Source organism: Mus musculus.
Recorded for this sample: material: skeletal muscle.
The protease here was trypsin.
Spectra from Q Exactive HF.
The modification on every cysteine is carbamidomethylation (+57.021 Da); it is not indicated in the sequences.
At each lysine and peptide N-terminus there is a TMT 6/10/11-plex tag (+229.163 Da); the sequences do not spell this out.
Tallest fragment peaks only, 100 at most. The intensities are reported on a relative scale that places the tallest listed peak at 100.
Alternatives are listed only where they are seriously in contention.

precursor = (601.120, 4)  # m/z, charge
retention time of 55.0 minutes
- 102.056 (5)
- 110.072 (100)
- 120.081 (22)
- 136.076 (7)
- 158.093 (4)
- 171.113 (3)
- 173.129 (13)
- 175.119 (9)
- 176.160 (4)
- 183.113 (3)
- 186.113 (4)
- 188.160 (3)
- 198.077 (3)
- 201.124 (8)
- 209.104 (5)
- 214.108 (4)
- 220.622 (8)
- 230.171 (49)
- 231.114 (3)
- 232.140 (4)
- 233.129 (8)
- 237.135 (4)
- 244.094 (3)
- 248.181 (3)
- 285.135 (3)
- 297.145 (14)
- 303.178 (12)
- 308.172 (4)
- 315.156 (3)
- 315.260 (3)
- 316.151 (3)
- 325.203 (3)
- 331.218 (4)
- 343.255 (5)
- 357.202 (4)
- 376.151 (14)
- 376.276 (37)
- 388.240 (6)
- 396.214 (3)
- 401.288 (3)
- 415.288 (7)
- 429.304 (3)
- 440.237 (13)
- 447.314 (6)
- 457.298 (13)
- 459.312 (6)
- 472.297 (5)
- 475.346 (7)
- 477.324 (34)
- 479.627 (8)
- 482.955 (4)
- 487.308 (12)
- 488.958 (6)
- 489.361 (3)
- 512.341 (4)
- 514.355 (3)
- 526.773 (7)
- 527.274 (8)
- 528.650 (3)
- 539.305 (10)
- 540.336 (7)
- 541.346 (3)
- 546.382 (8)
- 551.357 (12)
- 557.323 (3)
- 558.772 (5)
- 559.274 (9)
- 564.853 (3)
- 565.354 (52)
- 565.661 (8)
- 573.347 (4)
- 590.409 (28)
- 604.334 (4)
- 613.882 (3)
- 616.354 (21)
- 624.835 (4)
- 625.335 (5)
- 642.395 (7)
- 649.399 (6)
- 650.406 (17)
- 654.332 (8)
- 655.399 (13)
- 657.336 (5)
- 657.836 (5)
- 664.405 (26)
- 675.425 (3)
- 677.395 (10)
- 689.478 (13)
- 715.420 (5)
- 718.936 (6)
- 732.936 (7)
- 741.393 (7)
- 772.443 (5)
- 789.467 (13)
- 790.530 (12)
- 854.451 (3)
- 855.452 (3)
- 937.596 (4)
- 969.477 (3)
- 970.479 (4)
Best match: TGVEVGKPTHFTVLTK (very strong)
Modifications: only the fixed ones | Monoisotopic mass: 2400.4349 Da | Share of listed intensity explained: 55% | Protein match: Filamin-C (Flnc, Q8VHX6) | Position in protein: 881-896 | Species: Mus musculus | Neutral mass: 2400.451 Da | Order not fixed by the main ion series: none
Interpreted peaks: [(102.056, "Imm-E"), (110.072, "Imm-H"), (120.081, "Imm-F"), (173.129, "int TV-CO"), (183.113, "int TV-H2O"), (201.124, "int TV"), (230.171, "cleaved tag"), (285.135, "int HF"), (331.218, "b1"), (376.276, "y1"), (388.240, "b2"), (415.288, "int GK"), (459.312, "a3"), (477.324, "y2"), (487.308, "b3"), (488.958, "b10^3"), (512.341, "int GKP"), (514.355, "int VGK"), (565.354, "b7^2"), (590.409, "y3"), (613.882, "b8^2"), (616.354, "b4"), (655.399, "b9-H2O^2"), (664.405, "b9^2"), (689.478, "y4"), (715.420, "b5"), (732.936, "b10^2"), (772.443, "b6"), (790.530, "y5"), (937.596, "y6")]
Probably mixed in: LNM(ox)HPYDLTVDSLDVHAGR, charge 4, m/z 600.31; its peaks: y1 175.119, y2 232.140, y3 303.178, y4 440.237, b2 457.298, y5 539.305, b3 604.334, y6 654.332, b4 741.393, y8 854.451, y9 969.477